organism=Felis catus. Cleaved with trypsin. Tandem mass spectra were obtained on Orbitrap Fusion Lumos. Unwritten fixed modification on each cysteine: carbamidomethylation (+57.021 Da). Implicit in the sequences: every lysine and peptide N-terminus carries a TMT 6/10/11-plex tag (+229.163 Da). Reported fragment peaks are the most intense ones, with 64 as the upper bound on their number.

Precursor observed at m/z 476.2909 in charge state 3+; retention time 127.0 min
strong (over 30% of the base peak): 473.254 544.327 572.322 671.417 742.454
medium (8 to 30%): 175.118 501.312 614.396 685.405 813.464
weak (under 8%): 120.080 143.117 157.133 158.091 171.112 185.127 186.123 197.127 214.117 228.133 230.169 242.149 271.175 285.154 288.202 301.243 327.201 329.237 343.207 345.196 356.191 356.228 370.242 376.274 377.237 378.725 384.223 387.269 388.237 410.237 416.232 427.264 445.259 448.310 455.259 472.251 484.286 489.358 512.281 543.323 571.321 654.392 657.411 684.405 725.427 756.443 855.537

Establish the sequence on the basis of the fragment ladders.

The 3+ precursor ion, m/z 476.2909, has neutral mass 1425.851 Da.

y-ion ladder, read starting at the C-terminus, from H2O plus a proton (19.018):
y1 175.118: +156.100 = R
y2 288.202: +113.084 = L/I
y3 387.269: +99.067 = V
y4 501.312: +114.043 = N
y5 614.396: +113.084 = L/I
y6 671.417: +57.021 = G
y7 742.454: +71.037 = A
y8 855.537: +113.083 = L/I
Difference between MH+ and the last y ion: 571.32 = an unresolved gap

b ions read from the N-terminal end; the starting point is a proton (1.007):
b1 345.196: +344.189 = D with the terminal +229.16
b2 416.232: +71.036 = A
b3 473.254: +57.022 = G
b4 572.322: +99.068 = V
b5 685.405: +113.083 = L/I
b6 756.443: +71.038 = A
b7 813.464: +57.021 = G

Match = DAGVIAGLNVLR, mass (calc.) = 1425.851 Da. These steps cannot tell L from I.

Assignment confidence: 99%
Assigned peaks:
internal GL-CO: 143.117
internal IA-CO: 157.133
y(1)-NH3: 158.091
internal GL: 171.112
y(1): 175.118
internal IA: 185.127
internal NV-CO: 186.123
internal NV: 214.117
internal LN: 228.133
intact tag: 230.169
internal IAG: 242.149
y(2)-NH3: 271.175
internal GLN: 285.154
y(2): 288.202
internal LNV: 327.201
b(1): 345.196
internal AGLN: 356.191
y(3)-NH3: 370.242
internal GLNV: 384.223
y(3): 387.269
a(2): 388.237
b(2): 416.232
a(3): 445.259
b(3): 473.254
y(4)-NH3: 484.286
y(4): 501.312
a(4): 544.327
b(4): 572.322
y(5): 614.396
y(6)-NH3: 654.392
a(5): 657.411
y(6): 671.417
b(5): 685.405
y(7)-NH3: 725.427
y(7): 742.454
b(6): 756.443
b(7): 813.464
y(8): 855.537